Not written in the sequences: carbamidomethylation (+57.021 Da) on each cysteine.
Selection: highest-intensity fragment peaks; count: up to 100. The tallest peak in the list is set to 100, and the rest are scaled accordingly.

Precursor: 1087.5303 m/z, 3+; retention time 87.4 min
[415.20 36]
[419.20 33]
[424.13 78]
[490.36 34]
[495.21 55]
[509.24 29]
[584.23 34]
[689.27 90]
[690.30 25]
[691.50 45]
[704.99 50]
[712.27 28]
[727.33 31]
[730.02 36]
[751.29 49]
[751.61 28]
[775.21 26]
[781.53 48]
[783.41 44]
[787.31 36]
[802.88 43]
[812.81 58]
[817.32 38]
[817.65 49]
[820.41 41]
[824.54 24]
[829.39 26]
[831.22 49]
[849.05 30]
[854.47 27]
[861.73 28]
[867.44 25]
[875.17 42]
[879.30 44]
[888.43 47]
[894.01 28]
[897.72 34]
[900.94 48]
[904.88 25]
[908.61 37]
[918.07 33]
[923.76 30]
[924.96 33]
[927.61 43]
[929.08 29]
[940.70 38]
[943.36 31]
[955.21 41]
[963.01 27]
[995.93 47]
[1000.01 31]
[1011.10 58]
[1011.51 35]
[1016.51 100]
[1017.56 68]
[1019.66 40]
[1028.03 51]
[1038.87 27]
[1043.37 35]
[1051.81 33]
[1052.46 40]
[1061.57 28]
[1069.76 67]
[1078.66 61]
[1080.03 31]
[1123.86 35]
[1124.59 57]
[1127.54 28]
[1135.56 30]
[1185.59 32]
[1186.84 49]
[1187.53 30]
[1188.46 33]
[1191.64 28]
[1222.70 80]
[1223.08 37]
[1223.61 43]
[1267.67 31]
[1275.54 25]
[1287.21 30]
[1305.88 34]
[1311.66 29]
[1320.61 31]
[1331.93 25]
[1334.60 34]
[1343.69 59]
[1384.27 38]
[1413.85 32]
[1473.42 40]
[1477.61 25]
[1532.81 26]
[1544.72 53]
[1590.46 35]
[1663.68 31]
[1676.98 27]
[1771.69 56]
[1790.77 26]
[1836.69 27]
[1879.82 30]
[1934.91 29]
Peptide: [-17.0265]-QAQLAQQQQAQQQQAQQQQAQAQAQAMLR
How sure: high, 99%
Not ruled out: nothing close
Elemental formula: C132H218N48O47S
Theoretical neutral mass: 3259.5865 Da
Matched intensity: 29%
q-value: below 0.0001
Source protein: RNA helicase (AB1Y20_017100, A0AB34IBQ4)
Residues: 35-63
Protein's organism: Prymnesium parvum
Neutral mass: 3259.569 Da
Ions assigned:
m/z 419.20: y(3)
m/z 424.13: b(4)
m/z 490.36: y(4)
m/z 495.21: b(5)
m/z 509.24: y(9)++
m/z 689.27: y(6)
m/z 690.30: y(6) M+1
m/z 751.29: b(7)
m/z 817.65: y(7)
m/z 831.22: b(15)++
m/z 879.30: b(8)
m/z 888.43: y(8)
m/z 1016.51: y(9)
m/z 1017.56: y(9) M+1
m/z 1028.03: y(18)++
m/z 1061.57: b(10)-NH3
m/z 1078.66: b(10) or b(19)-H2O++
m/z 1127.54: y(20)++
m/z 1187.53: b(21)++
m/z 1191.64: y(21)++
m/z 1222.70: b(22)++
m/z 1334.60: b(12)
m/z 1343.69: y(12)

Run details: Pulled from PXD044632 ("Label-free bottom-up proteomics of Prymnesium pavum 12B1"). The sample derives from Prymnesium parvum. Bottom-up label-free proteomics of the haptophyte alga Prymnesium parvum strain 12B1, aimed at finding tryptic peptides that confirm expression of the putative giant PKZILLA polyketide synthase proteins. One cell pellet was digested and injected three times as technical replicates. Sample details: strain: 12B1; material: lyophilized cell pellet; extract: tryptic peptides (urea/SDS lysate). The peptides come from proteins digested with trypsin. Instrument: Orbitrap Fusion (fragmentation by CID). Low-resolution MS/MS; allow 0.5 m/z on fragment masses.